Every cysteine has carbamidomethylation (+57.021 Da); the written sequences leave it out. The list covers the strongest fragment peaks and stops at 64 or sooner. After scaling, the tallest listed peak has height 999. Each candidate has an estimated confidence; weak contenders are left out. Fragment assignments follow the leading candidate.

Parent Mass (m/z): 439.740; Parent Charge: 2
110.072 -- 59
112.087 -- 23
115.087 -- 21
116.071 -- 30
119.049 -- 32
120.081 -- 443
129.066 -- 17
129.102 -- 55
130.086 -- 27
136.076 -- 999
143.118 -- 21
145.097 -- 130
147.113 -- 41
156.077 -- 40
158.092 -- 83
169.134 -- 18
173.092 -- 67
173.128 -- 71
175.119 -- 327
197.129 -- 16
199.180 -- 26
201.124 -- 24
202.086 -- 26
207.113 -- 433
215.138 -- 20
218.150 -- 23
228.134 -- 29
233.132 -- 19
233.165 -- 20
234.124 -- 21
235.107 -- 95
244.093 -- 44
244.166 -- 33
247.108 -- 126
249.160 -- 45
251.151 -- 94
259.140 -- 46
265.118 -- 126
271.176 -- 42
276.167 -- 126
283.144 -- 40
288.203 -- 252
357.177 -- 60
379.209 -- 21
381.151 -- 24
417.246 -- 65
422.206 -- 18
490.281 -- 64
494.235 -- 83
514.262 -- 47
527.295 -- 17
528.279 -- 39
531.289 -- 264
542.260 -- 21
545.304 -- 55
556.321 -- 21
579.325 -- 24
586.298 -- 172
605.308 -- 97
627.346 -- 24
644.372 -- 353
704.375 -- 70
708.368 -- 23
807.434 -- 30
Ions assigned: 175.12 (y1), 288.20 (y2), 417.25 (y3), 531.29 (y4), 644.37 (y5), 807.43 (y6), 235.11 (b2), 158.09 (y1-17), 271.18 (y2-17), 514.26 (y4-17), 627.35 (y5-17), 207.11 (a2), 228.13 (int. IN), 244.09 (int. NE), 357.18 (int. INE), 112.09 (R-17 immonium), 136.08 (Y immonium)
Proposed sequence: AYINELR
Probability: 99%
PTMs: none
Elemental formula: C39H63N11O12
Monoisotopic mass: 877.4658 Da
Precursor neutral mass: 877.465 Da
Specificity: one end was not made by the enzyme
Stretches of unproven order: none

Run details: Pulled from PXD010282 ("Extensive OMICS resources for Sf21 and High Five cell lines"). Organisms in this study: Spodoptera frugiperda and Trichoplusia ni. The protease used was trypsin. Fragment peaks have been charge-reduced to 1+ wherever their charge could be determined.